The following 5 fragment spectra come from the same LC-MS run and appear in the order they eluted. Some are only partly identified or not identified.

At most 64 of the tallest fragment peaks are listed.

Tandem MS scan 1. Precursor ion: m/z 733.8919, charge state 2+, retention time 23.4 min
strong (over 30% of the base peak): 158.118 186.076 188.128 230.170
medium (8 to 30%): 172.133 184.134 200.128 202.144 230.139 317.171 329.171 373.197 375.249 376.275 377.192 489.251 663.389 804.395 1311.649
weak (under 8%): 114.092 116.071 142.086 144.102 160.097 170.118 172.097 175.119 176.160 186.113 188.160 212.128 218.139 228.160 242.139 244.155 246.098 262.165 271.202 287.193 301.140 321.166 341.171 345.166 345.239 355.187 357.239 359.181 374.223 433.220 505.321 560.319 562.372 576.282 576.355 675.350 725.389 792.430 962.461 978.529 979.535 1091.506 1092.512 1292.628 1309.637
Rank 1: (tmt)-GSDSVESAEK(tmt) (confidence 0.99)
Backbone bonds with an ion: 9 of 9
Neutral mass: 1465.769 Da
Fragment assignments: y1 at 376.275 | y2 at 505.321 | y3 at 576.355 | y4 at 663.389 | y5 at 792.430 | y7 at 978.529 | b1 at 287.193 | b2 at 374.223 | b3 at 489.251 | b4 at 576.282 | b5 at 675.350 | b6 at 804.395 | b8 at 962.461 | b9 at 1091.506 | intact tag at 230.170

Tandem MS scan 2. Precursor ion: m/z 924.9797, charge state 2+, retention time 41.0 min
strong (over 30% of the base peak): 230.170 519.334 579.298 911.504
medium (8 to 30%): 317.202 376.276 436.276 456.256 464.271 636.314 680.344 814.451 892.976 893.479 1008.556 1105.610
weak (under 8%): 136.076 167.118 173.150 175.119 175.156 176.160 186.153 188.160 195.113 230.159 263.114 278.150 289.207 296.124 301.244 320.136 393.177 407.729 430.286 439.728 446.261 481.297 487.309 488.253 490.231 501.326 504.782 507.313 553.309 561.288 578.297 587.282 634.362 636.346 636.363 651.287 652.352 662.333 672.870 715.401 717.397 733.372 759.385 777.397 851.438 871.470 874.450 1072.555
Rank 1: (tmt)-SFDTPPPPM(ox)DE(me)K(tmt) (confidence 0.80) or (tmt)-SFDTPPPP(ox)MDE(me)K(tmt) (confidence 0.05)
Localization is not certain.
Neutral mass: 1847.945 Da
Fragment assignments under the best match: y1 at 376.276 | y2 at 519.334 | y3 at 634.362 | y6^2 at 488.253 | y7 at 1072.555 | b1 at 317.202 | b2 at 464.271 | b3 at 579.298 | b4 at 680.344 | b5 at 777.397 | b6 at 874.450 | y2-18 at 501.326 | y4-64 at 717.397 | y5-64 at 814.451 | y6-64 at 911.504 | y6-64^2 at 456.256 | y7-64 at 1008.556 | y8-64 at 1105.610 | b2-18 at 446.261 | b3-18 at 561.288 | b4-18 at 662.333 | b5-18 at 759.385 | a1 at 289.207 | a2 at 436.276 | a4 at 652.352 | prec-64^2 at 892.976 | int(PP-28) at 167.118 | int(PP) at 195.113 | intact tag at 230.170 | prec-64^2 M+1 at 893.479

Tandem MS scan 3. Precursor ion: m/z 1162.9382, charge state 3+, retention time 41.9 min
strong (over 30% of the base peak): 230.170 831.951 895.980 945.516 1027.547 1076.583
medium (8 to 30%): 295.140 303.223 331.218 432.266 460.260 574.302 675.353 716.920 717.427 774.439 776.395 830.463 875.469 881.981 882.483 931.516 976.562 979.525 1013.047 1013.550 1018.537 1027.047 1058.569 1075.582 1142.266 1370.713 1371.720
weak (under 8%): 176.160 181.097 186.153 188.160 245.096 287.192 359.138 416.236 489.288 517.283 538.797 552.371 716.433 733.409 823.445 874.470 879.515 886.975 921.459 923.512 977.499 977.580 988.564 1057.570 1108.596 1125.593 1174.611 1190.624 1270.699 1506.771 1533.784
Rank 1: (tmt)-TEGGTTVTVK(tmt)DDQVYPM(ox)NPPK(succ)YDK(tmt) (confidence 0.80) or (tmt)-TEGGTTVTVK(tmt)DDQVYP(ox)MNPPK(succ)YDK(tmt) (confidence 0.10)
Localization is not certain.
Neutral mass: 3485.793 Da
Fragment assignments under the best match: y4 at 882.483 | y5 at 979.525 | y6 at 1076.583 | y6^2 at 538.797 | y7 at 1190.624 | b1 at 331.218 | b2 at 460.260 | b3 at 517.283 | b4 at 574.302 | b5 at 675.353 | b6 at 776.395 | b7 at 875.469 | b9 at 1075.582 | b10^2 at 716.920 | b11^2 at 774.439 | b12^2 at 831.951 | b13^2 at 895.980 | b14^2 at 945.516 | b15^2 at 1027.047 | y6-18 at 1058.569 | y9-64 at 1370.713 | y10-64 at 1533.784 | b9-18 at 1057.570 | b12-17^2 at 823.445 | b13-18^2 at 886.975 | b15-17^2 at 1018.537 | a1 at 303.223 | a2 at 432.266 | a3 at 489.288 | int(PM(ox)) at 245.096 | int(PM(ox)N) at 359.138 | intact tag at 230.170 | b10^2 M+1 at 717.427 | b15^2 M+1 at 1027.547 | y9-64 M+1 at 1371.720

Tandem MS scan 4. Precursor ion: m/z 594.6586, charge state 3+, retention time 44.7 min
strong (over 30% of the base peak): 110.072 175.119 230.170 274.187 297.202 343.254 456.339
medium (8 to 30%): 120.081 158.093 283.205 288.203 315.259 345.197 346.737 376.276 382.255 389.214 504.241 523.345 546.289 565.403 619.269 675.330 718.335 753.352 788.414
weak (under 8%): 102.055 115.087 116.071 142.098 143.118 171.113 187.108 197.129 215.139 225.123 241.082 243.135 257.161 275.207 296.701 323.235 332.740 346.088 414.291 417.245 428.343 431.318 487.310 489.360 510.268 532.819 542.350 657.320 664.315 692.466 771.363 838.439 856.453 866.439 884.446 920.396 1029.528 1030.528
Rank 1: (tmt)-LLHVAVSDVN(deam)DDVR (confidence 0.99)
Backbone bonds with an ion: 12 of 13
Neutral mass: 1780.954 Da
Fragment assignments: y1 at 175.119 | y2 at 274.187 | y3 at 389.214 | y4 at 504.241 | y5 at 619.269 | y6 at 718.335 | y8 at 920.396 | b1 at 343.254 | b2 at 456.339 | b3^2 at 297.202 | b4 at 692.466 | b4^2 at 346.737 | b5^2 at 382.255 | b8^2 at 532.819 | y1-17 at 158.093 | y2-17 at 257.161 | a1 at 315.259 | a2 at 428.343 | a3 at 565.403 | int(VA-28) at 143.118 | int(VA) at 171.113 | int(VS) at 187.108 | int(N(deam)DD) at 346.088 | Imm-H at 110.072 | intact tag at 230.170

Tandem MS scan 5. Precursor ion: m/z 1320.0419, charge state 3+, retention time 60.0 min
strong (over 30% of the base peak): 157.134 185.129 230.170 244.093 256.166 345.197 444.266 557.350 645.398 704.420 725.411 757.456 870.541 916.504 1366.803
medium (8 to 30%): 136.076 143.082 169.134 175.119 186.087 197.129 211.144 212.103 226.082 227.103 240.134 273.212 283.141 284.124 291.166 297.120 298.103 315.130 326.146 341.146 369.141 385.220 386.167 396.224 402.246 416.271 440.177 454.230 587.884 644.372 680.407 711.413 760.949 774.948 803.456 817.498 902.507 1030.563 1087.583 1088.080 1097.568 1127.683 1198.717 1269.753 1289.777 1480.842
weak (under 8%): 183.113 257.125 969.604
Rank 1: (tmt)-DVLFLK(tmt)DC(cam)VGPEVENAC(cam)ANPAAGTVILLENLR selected as M+2 (confidence 0.98)
Backbone bonds with an ion: 24 of 31
Neutral mass: 3957.104 Da (M+2 peak)
Fragment assignments: y1 at 175.119 | y3 at 402.246 | y5 at 644.372 | y6 at 757.456 | y7 at 870.541 | y8 at 969.604 | y10 at 1127.683 | y11 at 1198.717 | y12 at 1269.753 | y13 at 1366.803 | y14 at 1480.842 | b1 at 345.197 | b2 at 444.266 | b3 at 557.350 | b4 at 704.420 | b5 at 817.498 | b6^2 at 587.884 | b7 at 1289.777 | b7^2 at 645.398 | b8^2 at 725.411 | b9^2 at 774.948 | b10^2 at 803.456 | b12^2 at 916.504 | b14^2 at 1030.563 | b15^2 at 1087.583 | y3-17 at 385.220 | a2 at 416.271 | int(AA) at 143.082 | int(NA) at 186.087 | int(NP) at 212.103 | int(EN-18) at 226.082 | int(PE) at 227.103 | int(PAA) at 240.134 | int(EN) at 244.093 | int(ANP) at 283.141 | int(GPE) at 284.124 | int(ENA-18) at 297.120 | int(ENA) at 315.130 | intact tag at 230.170 | b15^2 M+1 at 1088.080

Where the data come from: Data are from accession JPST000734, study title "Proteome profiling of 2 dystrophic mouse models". Sample origin: Mus musculus. Recorded for this sample: strain: C57BL/6 background; material: tibialis anterior muscle; health: mixed: healthy and Duchenne muscular dystrophy models; time: 16 weeks of age; multiplexed genotypes: wild type, mdx, mdx52 (3 mice each); fraction: IEF fraction 25. Proteins were proteolysed with trypsin. The fragmentation method was HCD, and the measurements were made on Q Exactive.